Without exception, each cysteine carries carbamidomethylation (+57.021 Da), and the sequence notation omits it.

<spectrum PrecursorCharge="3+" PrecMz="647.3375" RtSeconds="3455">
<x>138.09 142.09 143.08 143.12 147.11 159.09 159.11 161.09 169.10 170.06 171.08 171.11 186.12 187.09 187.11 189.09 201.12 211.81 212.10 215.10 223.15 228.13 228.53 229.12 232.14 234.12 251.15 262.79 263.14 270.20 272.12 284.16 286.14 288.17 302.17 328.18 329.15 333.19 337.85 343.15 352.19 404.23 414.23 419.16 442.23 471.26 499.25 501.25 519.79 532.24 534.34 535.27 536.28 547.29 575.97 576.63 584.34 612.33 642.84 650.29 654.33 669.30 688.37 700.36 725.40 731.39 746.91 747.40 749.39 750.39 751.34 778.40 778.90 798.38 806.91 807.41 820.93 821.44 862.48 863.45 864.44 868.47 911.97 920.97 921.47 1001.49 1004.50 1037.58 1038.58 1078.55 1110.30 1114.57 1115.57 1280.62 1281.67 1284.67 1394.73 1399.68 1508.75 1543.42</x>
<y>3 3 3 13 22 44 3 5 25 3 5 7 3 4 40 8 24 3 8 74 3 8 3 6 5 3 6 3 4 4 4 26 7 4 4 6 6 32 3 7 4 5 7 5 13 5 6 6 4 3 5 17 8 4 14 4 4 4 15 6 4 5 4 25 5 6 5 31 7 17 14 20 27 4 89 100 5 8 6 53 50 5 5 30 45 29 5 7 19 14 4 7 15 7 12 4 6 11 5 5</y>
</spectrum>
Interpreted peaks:
  147.11 y1 +K
  333.19 y2 +W
  404.23 y3 +A
  535.27 y4 +M
  650.29 y5 +D
  751.34 y6 +T
  1001.49 y8 +HI
  501.25 y8^2
  1114.57 y9 +L
  1284.67 y11 +GL
  642.84 y11^2
  700.36 y12^2 +D
  778.40 y14^2 +GV
  806.91 y15^2 +G
  863.45 y16^2 +L
  575.97 y16^3
  920.97 y17^2 +D
  215.10 b2 +VD
  328.18 b3 +L
  442.23 b5 +GG
  911.97 y17-H2O^2
  187.11 a2
  414.23 a5
  143.12 LG-CO internal
  171.11 LG internal
  201.12 DL-CO internal
  223.15 LH-CO internal
  228.13 LGG internal
  229.12 DL internal
  251.15 LH internal
  272.12 GVD internal
  286.14 DLG internal
  329.15 GGVD internal
  419.16 TDMA internal
  159.09 imm. W
  778.90 y14^2 iso1
  807.41 y15^2 iso1
  921.47 y17^2 iso1
Putative peptide: VDLGGVDGLLHITDMAWK
Estimated confidence: 0.99
Mods: none; Elemental formula: C87H138N22O26S; Theoretical neutral mass: 1938.9873 Da; Precursor error: +1.7 ppm; Bond coverage: 15 of 17; Neutral mass: 1938.991 Da; Peptide ends: one end was not made by the enzyme; Order not shown by the fragments: G8-L9, H11-I12

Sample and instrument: The proteins were cleaved with trypsin. Fragmentation | HCD.